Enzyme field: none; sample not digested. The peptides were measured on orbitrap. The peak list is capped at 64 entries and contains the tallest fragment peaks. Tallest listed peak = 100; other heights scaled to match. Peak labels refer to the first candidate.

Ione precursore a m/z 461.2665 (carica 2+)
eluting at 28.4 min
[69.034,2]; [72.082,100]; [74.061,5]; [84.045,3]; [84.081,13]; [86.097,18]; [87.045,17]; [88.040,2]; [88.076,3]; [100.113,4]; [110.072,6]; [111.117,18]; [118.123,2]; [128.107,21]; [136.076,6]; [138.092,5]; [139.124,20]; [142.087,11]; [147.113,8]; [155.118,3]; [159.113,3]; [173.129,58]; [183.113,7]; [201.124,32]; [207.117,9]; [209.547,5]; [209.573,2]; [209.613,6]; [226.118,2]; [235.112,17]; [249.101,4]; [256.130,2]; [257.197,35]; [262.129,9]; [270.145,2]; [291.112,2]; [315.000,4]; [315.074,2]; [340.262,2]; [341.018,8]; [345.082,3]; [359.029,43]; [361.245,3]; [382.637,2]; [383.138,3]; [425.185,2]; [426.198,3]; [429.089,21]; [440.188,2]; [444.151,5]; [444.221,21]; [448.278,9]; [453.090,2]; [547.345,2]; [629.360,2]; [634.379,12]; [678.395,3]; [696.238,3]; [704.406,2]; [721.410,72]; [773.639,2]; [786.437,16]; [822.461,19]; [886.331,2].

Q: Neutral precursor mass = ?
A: Neutral mass: 920.518 Da; formula: (m/z − 1.00728) × 2.

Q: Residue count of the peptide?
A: The peptide is 9 residues long.

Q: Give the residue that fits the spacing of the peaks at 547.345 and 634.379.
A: Gap 87.034: serine (S), residue mass 87.032.

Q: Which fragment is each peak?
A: 72.082: V immonium; 74.061: T immonium; 84.081: K-NH3 immonium; 86.097: L/I immonium; 147.113: y1; 173.129: a2; 183.113: b2-H2O; 201.124: b2; 270.145: b3-H2O; 361.245: y3; 448.278: y4; 547.345: y5; 634.379: y6; 721.410: y7; 822.461: y8

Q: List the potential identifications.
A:
1. VTSSVSTLK (confidence 99%)

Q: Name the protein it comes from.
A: Myocardin-related transcription factor B (MRTFB, Q9ULH7), residues 463 to 471.

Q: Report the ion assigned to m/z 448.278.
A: Peak at m/z 448.278, assigned y4: the last 4 residues (STLK), charge 1+.

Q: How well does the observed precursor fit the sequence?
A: The calculated m/z comes out at 461.2662, for an error of +0.6 ppm.